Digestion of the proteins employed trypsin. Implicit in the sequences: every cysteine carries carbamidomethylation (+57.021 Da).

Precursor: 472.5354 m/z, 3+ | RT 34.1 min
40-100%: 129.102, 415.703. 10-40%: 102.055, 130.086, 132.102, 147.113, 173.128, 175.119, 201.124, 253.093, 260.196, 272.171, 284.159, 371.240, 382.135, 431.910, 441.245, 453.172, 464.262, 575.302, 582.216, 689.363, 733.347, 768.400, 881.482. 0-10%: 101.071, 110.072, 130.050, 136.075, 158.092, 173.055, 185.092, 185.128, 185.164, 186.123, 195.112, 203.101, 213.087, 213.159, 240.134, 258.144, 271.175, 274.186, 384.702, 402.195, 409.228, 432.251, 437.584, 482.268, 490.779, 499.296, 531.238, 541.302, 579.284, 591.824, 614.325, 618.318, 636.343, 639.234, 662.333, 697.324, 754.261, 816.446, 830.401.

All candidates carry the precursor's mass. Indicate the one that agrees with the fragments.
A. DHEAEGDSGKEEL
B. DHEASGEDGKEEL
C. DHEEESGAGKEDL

It is A, DHEAEGDSGKEEL. b and y ions with a match: 9 for A, 5 for B and 3 for C.

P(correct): 0.99
Identified fragments:
y1 132.102
y5 575.302
y6 662.333
b2 253.093
b3 382.135
b4 453.172
b5 582.216
b6 639.234
b7 754.261
E immonium 102.055
H immonium 110.072